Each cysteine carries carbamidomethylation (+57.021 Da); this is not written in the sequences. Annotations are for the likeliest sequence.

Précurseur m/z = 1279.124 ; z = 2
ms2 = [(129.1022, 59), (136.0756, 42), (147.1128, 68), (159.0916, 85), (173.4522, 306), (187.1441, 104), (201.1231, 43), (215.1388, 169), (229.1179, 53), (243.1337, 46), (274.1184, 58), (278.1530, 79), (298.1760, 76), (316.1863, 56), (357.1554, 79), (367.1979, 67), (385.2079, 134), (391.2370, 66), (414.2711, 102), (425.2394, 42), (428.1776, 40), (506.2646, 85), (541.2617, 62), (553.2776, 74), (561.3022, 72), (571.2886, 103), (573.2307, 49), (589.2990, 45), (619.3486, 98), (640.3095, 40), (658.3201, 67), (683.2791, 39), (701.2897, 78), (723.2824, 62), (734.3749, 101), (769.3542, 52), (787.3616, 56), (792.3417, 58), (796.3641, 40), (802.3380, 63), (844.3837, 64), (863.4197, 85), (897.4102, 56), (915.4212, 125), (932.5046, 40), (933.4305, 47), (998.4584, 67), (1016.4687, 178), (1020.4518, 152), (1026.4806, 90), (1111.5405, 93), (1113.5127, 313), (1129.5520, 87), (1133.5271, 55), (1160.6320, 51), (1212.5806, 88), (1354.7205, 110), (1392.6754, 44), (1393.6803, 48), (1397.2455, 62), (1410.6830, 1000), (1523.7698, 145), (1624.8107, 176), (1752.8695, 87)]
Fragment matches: y1 +K at 147.1128; y2 +M at 278.1530; y3 +I at 391.2370; y4 +D at 506.2646; y5 +L at 619.3486; y6 +D at 734.3749; y7 +E at 863.4197; y8 +Y at 1026.4806; y9 +S at 1113.5127; y10 +V at 1212.5806; y12 +PT at 1410.6830; y13 +L at 1523.7698; y14 +T at 1624.8107; y16 +GA at 1752.8695; b2 +TL at 215.1388; b3 +T at 316.1863; b5 +SW at 589.2990; b9 at 933.4305; y1-H2O at 129.1022; y12-H2O at 1392.6754; b3-H2O at 298.1760; b4-H2O at 385.2079; b5-H2O at 571.2886; b6-H2O at 658.3201; b7-H2O at 787.3616; b8-H2O at 844.3837; b9-H2O at 915.4212; b10-H2O at 1016.4687; b11-H2O at 1129.5520; a2 at 187.1441; a5 at 561.3022; int TV at 201.1231; int DL at 229.1179; int SW at 274.1184; immonium Y at 136.0756; immonium W at 159.0916; y12-H2O iso1 at 1393.6803
Sequence: TLTSWSEGATLPTVSYEDLDIMK (secure, 99%)
Elemental formula: C113H177N25O40S
Bond coverage: 17 of 22
Source protein: Fumarate reductase flavoprotein subunit (frdA, A0AA86AJI6)
Neutral mass: 2556.233 Da
Order not shown by the fragments: T1-L2, S4-W5, S6-E7, G8-A9, P12-T13

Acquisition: Organisms in this study: Sulfurospirillum multivorans and Sulfurospirillum cavolei NBRC 109482. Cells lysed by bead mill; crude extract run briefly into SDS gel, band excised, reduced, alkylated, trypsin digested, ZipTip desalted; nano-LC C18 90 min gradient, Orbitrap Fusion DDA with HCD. Conditions of this sample: material: cells; extract: crude extract, short SDS gel cleanup. The digestion used trypsin. Which instrument and fragmentation? Orbitrap Fusion and HCD.